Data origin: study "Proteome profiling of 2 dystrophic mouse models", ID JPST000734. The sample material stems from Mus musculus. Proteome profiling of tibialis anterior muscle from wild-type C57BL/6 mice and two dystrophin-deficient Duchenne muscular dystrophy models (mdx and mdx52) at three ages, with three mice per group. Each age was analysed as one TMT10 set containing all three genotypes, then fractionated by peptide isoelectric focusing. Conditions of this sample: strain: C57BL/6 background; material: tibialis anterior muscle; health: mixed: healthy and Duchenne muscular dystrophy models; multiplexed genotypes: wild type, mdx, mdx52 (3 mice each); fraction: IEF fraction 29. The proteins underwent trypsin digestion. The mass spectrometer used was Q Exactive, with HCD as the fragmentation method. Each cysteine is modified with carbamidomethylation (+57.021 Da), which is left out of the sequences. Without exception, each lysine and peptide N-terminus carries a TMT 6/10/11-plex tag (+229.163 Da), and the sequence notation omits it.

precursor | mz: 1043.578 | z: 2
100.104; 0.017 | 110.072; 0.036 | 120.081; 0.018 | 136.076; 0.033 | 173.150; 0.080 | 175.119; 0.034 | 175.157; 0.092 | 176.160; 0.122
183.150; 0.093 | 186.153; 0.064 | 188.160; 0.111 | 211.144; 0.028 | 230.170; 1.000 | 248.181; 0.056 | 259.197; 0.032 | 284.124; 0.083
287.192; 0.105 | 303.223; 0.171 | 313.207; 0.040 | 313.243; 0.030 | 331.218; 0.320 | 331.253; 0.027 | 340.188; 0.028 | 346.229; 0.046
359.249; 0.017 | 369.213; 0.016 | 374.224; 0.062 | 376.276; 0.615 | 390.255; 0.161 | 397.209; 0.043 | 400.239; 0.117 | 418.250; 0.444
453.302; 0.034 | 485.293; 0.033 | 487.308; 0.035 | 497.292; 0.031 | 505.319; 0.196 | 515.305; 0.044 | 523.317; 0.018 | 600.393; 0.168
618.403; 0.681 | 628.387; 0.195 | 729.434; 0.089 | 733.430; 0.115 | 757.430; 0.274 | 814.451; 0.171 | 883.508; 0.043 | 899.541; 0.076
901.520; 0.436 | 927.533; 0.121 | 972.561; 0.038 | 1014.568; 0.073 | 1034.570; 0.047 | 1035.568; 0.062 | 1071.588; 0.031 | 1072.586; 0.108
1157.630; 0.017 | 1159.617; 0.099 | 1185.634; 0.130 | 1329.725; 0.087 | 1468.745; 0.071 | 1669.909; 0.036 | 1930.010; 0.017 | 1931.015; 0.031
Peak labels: y1 +K (376.28), y2 +E (505.32), y3 +L (618.40), y4 +D (733.43), y6 +PA (901.52), y8 +GN (1072.59), y9 +S (1159.62), y11 +GL (1329.73), b1 +T (331.22), b2 +S (418.25), b3 +P (515.31), b4 +I (628.39), b5 +E (757.43), b6 +G (814.45), b7 +L (927.53), b8 +S (1014.57), b9 +G (1071.59), b10 +N (1185.63), b13 +PAD (1468.75), y1-NH3 (359.25), y3-H2O (600.39), y6-H2O (883.51), b2-H2O (400.24), b3-H2O (497.29), a1 (303.22), a2 (390.26), a3 (487.31), a5 (729.43), a7 (899.54), a10 (1157.63), parent-H2O++ (1034.57), internal PI-CO (183.15), internal PI (211.14), internal PAD (284.12), internal PIE (340.19), internal PIEG (397.21), tag ion (230.17)
Candidate: TSPIEGLSGNPADLEK 99%
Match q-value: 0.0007; Organism: Mus musculus